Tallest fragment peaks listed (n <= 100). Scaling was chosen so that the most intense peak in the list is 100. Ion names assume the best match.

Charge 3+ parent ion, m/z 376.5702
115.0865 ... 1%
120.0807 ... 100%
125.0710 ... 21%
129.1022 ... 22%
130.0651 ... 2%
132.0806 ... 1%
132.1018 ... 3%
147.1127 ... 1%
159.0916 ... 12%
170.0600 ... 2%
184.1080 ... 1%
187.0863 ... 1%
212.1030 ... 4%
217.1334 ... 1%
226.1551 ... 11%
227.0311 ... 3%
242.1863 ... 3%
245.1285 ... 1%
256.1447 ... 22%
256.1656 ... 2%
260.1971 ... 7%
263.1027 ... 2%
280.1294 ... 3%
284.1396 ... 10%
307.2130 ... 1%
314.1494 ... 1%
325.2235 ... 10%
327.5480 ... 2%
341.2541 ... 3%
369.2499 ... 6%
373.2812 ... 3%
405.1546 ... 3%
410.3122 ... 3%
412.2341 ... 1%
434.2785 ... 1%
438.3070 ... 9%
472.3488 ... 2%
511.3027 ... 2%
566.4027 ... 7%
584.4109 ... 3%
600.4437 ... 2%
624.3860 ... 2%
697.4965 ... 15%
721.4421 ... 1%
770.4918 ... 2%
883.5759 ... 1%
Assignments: Imm-F (120.08), y(1) (132.10), Imm-W (159.09), a(2) (217.13), int. PK (226.16), y(2)-H2O (242.19), b(2) (245.13), int. PW-CO (256.14), y(2) (260.20), int. PW (284.14), int. PKV (325.22), y(8)^3+ (327.55), int. KVL (341.25), y(3) (373.28), int. WPK (412.23), int. PKVL (438.31), y(4) (472.35), int. WPKV (511.30), int. PKVLK (566.40), y(5) (600.44), y(6) (697.50), int. PWPKVL (721.44), y(7) (883.58)
Hits:
1. FPWPKVLKI (99%)
Modifications: none; Backbone bonds with an ion: 8 of 8; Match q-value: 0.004; From protein: Protein 4.1 (EPB41, P11171); Position in protein: 432-440; Protein's organism: Homo sapiens; Order taken from the database: none

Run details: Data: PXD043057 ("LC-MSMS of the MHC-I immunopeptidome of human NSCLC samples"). Biological source: Homo sapiens. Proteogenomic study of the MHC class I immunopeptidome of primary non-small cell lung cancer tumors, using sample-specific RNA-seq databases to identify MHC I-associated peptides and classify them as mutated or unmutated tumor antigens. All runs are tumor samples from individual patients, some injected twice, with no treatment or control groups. Experimental condition: material: lung tumor tissue; clinical group: non-small cell lung carcinoma; extract: MHC class I immunoprecipitation (W6/32), eluted peptides. Enzyme: none (no digestion step). For these measurements the instrument was orbitrap.